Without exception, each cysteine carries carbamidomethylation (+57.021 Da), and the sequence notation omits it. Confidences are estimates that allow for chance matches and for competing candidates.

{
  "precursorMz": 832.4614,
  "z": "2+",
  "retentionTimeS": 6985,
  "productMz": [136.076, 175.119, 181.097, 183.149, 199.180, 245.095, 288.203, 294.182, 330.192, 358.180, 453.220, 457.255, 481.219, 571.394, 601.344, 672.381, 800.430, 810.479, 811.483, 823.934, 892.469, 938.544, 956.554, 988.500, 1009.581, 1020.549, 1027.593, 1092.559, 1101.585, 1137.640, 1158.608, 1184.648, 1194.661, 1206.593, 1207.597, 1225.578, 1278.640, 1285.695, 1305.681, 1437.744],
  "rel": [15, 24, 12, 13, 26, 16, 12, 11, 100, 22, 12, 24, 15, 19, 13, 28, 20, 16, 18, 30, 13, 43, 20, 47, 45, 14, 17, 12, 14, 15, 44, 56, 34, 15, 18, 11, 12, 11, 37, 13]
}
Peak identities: no ion series assigned
What it could be: unassigned
Precursor neutral mass: 1662.908 Da

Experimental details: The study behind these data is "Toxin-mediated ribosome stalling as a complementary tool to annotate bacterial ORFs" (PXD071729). The sample was obtained from Mycobacterium tuberculosis H37Rv. The enzyme used for digestion was trypsin. Instrument: Orbitrap Eclipse.